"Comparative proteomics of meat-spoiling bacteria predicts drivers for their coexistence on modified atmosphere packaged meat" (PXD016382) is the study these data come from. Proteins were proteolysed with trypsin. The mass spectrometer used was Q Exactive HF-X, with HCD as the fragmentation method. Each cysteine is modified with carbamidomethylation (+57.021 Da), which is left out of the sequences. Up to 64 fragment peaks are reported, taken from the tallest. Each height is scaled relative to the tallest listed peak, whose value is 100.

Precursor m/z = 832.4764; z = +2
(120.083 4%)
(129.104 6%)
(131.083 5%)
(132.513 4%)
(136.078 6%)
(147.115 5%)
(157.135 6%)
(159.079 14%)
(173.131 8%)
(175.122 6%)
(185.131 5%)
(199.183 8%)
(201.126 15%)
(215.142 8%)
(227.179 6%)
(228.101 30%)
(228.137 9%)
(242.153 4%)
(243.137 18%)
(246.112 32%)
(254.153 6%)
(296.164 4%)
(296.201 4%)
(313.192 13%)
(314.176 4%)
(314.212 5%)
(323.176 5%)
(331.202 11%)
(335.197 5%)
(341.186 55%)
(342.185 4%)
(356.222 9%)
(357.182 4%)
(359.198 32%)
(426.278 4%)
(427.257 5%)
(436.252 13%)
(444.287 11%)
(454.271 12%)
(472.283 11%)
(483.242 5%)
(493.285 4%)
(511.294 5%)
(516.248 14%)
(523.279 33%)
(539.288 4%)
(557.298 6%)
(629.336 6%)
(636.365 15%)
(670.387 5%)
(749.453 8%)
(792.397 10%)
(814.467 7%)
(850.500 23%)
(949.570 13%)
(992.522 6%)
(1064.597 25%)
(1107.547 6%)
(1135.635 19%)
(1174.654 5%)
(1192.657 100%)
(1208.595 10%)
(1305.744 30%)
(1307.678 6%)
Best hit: SASLLGADVTLISTTSK
Chance of being right: 90%
Modifications: none
Calculated monoisotopic mass: 1662.9040 Da
Explained intensity: 73%
Cleavages seen: 13 of 16
Organism: Carnobacterium divergens
Fragment ions: 129.104 [y1-H2O], 131.083 [a2], 147.115 [y1], 159.079 [b2], 173.131 [int. SL-CO], 199.183 [int. LL-CO], 201.126 [int. SL], 215.142 [int. TL], 227.179 [int. LL], 228.101 [b3-H2O], 242.153 [int. LGA], 246.112 [b3], 296.201 [int. SLL-H2O], 314.212 [int. SLL], 331.202 [a4], 335.197 [y3], 341.186 [b4-H2O], 357.182 [int. LGAD], 359.198 [b4], 444.287 [a5], 454.271 [b5-H2O], 472.283 [b5], 511.294 [b6-H2O], 523.279 [y5], 636.365 [y6], 749.453 [y7], 850.500 [y8], 949.570 [y9], 1064.597 [y10], 1135.635 [y11], 1174.654 [y12-H2O], 1192.657 [y12], 1305.744 [y13]